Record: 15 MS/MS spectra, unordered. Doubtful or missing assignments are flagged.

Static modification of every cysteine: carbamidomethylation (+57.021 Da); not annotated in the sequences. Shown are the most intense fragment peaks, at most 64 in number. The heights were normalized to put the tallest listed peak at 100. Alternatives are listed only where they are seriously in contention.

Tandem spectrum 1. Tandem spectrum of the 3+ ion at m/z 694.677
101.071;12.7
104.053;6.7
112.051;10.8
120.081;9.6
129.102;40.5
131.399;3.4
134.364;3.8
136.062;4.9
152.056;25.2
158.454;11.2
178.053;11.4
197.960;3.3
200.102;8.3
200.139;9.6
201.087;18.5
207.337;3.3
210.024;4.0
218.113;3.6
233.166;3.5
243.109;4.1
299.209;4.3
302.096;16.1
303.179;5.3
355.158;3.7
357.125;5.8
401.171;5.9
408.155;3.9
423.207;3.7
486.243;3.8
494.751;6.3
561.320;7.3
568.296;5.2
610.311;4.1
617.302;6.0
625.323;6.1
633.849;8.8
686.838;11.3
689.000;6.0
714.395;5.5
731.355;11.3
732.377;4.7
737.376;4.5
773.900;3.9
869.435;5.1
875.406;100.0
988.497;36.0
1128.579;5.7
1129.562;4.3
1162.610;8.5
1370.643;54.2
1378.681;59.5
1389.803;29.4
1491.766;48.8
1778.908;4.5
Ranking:
- AKVTEKETTFNELMNQQA [probable, 90%]
Interpreted peaks: {"imm Q": 101.071, "imm M": 104.053, "imm F": 120.081, "y2-H2O": 200.102, "b2": 200.139, "y2-NH3": 201.087, "y2": 218.113, "b3": 299.209, "b11^2": 625.323, "p-NH3^3": 689.000, "b13-H2O^2": 737.376, "b12": 1378.681, "b13": 1491.766}

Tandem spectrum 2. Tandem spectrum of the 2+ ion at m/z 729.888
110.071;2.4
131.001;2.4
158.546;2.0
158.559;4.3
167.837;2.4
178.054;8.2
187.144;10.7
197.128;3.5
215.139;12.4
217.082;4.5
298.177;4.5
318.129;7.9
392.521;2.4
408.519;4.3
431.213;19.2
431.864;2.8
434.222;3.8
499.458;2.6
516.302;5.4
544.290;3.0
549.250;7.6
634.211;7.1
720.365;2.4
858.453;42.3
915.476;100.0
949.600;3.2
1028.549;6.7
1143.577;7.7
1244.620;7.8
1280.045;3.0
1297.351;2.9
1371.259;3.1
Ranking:
- LTTDIGPVIDSEAK [secure, 99%]
Interpreted peaks: {"a2": 187.144, "b2-H2O": 197.128, "b2": 215.139, "TD internal": 217.082, "b3-H2O": 298.177, "TTD internal": 318.129, "b4": 431.213, "y4": 434.222, "a5": 516.302, "b5": 544.290, "y5": 549.250, "y8": 858.453, "y9": 915.476, "y10": 1028.549, "y11": 1143.577, "y12": 1244.620}

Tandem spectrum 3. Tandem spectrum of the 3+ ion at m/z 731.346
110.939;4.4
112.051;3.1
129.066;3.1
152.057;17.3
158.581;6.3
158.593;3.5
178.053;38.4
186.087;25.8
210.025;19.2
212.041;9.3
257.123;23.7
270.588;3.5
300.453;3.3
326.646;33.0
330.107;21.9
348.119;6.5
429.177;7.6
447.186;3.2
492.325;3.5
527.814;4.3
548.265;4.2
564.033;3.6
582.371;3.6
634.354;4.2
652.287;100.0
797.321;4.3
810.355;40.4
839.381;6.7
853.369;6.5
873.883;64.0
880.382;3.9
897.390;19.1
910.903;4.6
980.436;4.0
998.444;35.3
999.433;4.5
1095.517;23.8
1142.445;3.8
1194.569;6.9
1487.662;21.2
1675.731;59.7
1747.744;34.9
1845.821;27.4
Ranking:
- ANAVLLHSCEVTSGTPGCYR [probable, 90%]
Interpreted peaks: {"b2": 186.087, "b3": 257.123, "y5^2": 326.646, "b10^2": 548.265, "y5": 652.287, "y14-NH3^2": 797.321, "y7": 810.355, "y15-H2O^2": 853.369, "y8": 897.390, "y9": 998.444, "b10": 1095.517}

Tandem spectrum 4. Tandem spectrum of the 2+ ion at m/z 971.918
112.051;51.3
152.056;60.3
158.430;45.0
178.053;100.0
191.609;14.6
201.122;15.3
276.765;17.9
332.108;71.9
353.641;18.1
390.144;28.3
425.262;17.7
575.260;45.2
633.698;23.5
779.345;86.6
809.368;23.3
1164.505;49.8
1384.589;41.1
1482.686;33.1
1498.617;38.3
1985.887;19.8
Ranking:
- TDDLNGYQQEGFGPMDR [probable, 90%]
Interpreted peaks: {"b3": 332.108, "y5": 575.260, "y7": 779.345, "y10": 1164.505, "y12": 1384.589, "y13": 1498.617}

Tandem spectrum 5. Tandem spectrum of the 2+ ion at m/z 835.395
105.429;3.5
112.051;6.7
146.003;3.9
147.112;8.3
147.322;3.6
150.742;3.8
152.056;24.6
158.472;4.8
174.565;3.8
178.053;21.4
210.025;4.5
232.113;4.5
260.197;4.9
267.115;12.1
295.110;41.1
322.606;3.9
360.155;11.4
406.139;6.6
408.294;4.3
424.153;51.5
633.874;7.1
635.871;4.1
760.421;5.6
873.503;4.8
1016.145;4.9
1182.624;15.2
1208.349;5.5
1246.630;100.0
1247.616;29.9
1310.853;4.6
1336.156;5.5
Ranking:
- M[+15.9949]FEPM[+15.9949]ELTNDAVIK [probable, 90%]
Interpreted peaks: {"y1": 147.112, "y2": 260.197, "a2": 267.115, "b2": 295.110, "b3-CH4SO": 360.155, "b3-H2O": 406.139, "b3": 424.153, "y7": 760.421, "y8": 873.503, "y11": 1246.630}

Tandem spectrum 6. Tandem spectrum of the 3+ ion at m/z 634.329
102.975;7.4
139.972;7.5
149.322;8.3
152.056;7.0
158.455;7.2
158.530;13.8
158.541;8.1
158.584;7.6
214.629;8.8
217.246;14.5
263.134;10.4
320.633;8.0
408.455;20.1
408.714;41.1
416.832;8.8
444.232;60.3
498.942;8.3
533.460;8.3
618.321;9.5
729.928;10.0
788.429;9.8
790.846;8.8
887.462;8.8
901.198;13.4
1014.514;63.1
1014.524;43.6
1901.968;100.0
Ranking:
- LHRANSHAPEAVVEGASR [uncertain, 60%]
Interpreted peaks: {"y3-NH3^2": 158.584, "b7^2": 408.714, "b8^2": 444.232, "y6": 618.321, "y8": 788.429, "b8": 887.462, "y10": 1014.524}

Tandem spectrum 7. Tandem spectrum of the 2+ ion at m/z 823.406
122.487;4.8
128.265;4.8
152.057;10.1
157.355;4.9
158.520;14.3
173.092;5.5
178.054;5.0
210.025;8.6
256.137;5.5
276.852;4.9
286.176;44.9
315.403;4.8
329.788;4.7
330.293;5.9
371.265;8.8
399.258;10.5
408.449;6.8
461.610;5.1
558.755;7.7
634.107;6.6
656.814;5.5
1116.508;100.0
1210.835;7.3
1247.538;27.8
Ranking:
- TALIMPICNEDVNR [probable, 90%]
Interpreted peaks: {"b2": 173.092, "b3": 286.176, "a4": 371.265, "b4": 399.258, "y9^2": 558.755, "y9": 1116.508, "y10": 1247.538}

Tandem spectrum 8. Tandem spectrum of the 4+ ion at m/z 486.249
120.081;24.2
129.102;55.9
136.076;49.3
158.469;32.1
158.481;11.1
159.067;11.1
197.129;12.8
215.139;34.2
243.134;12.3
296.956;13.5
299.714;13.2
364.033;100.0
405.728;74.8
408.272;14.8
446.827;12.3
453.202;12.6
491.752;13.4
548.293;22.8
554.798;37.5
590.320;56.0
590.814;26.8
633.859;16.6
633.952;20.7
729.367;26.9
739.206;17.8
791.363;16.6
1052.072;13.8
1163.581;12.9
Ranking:
- EILEDYAGGMRDGLKFK [probable, 90%]
Interpreted peaks: {"imm F": 120.081, "y1-H2O": 129.102, "imm Y": 136.076, "a2": 215.139, "b2": 243.134, "y10^2": 554.798, "y11^2": 590.320, "y13^2": 729.367}

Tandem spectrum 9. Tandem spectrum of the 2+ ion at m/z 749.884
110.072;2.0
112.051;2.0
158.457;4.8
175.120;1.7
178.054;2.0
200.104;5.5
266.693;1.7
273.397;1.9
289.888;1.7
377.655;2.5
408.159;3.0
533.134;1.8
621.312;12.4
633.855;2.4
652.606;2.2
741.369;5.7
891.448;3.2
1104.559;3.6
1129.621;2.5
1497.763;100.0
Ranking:
- SGLHNVDNVSTISR [probable, 90%]
Interpreted peaks: {"imm H": 110.072, "y1": 175.120, "y11^2": 621.312, "p-NH3^2": 741.369, "y8": 891.448, "y10": 1104.559}

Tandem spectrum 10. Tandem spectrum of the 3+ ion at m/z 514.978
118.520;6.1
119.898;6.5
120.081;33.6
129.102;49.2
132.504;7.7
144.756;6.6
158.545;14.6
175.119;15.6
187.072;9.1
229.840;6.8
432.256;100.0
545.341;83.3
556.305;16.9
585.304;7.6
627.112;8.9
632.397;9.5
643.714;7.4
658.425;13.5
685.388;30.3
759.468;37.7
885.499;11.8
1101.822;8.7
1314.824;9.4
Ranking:
- SEKLQVVTLLGSLR [probable, 90%]
Interpreted peaks: {"y1": 175.119, "y4": 432.256, "y5": 545.341, "y6": 658.425, "b6": 685.388, "y7": 759.468, "b8": 885.499}

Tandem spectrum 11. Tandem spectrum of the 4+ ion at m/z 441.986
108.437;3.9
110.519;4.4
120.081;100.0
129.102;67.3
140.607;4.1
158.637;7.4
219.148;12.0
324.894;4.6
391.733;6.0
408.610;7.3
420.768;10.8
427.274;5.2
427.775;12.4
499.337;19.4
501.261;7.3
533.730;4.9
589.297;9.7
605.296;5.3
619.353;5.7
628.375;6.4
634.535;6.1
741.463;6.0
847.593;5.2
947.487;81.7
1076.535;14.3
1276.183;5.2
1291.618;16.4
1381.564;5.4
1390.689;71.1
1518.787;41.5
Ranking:
- FVKVNTEAERELSSR [probable, 90%]
Interpreted peaks: {"imm F": 120.081, "a2": 219.148, "y10^2": 589.297, "y8": 947.487, "y9": 1076.535, "y11": 1291.618, "y12": 1390.689, "y13": 1518.787}

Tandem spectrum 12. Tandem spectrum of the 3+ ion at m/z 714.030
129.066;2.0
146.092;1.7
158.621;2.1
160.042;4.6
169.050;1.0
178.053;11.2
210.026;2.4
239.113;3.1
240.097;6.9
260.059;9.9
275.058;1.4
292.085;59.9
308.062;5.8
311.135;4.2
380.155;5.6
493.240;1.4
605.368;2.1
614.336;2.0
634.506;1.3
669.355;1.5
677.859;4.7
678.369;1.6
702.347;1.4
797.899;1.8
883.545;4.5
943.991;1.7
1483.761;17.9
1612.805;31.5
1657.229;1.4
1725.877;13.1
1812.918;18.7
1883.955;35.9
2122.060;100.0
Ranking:
- QQASLEEQNNDALSPAIRR [probable, 90%]
Interpreted peaks: {"b2-H2O": 239.113, "b2-NH3": 240.097, "b3-NH3": 311.135, "y12-NH3^2": 669.355, "y12^2": 677.859, "y14-H2O^2": 797.899, "y8": 883.545, "y13": 1483.761, "y14": 1612.805, "y15": 1725.877, "y16": 1812.918, "y17": 1883.955}

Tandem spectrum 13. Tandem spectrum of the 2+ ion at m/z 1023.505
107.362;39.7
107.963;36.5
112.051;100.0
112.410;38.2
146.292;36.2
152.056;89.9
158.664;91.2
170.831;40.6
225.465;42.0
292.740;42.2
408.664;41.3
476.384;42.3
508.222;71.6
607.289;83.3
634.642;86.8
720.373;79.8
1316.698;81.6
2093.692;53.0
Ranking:
- GGGTGTNGQALNQGIIVDMSR [uncertain, 60%]
Interpreted peaks: {"y4": 508.222, "y5": 607.289, "y6": 720.373, "y12": 1316.698}

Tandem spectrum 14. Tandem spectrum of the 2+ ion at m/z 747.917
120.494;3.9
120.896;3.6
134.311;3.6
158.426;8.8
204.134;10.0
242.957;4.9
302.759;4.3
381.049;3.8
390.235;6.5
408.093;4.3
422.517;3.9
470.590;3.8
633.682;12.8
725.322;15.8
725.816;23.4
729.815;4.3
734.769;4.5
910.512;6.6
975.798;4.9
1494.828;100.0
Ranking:
- LVDEKHGQVVSVGK [uncertain, 60%]
Interpreted peaks: {"y2": 204.134, "y4": 390.235, "y9": 910.512, "p": 1494.828}

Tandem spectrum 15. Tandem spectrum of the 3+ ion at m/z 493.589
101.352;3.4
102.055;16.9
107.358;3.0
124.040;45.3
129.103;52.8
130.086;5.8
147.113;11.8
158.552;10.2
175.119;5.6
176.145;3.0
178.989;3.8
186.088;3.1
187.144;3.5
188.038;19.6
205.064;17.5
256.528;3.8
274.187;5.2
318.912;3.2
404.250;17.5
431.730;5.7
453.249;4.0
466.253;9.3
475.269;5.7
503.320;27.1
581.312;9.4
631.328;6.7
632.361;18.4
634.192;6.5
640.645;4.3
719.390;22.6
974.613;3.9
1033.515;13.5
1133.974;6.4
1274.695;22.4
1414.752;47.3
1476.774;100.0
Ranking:
- GM[+15.9949]LKGQESEVTGVK [secure, 99%]
Interpreted peaks: {"imm E": 102.055, "y1-H2O": 129.103, "y1-NH3": 130.086, "y1": 147.113, "b2": 205.064, "y4": 404.250, "y5": 503.320, "y11^2": 581.312, "b6": 631.328, "y6": 632.361, "y7": 719.390, "y10": 1033.515, "y12": 1274.695}

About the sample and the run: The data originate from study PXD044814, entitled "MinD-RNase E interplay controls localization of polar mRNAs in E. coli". Organism: Escherichia coli. Proteins were cut into peptides with trypsin. For these measurements the instrument was Q Exactive Plus. Charge deconvolution was applied to those fragments whose charge was readable.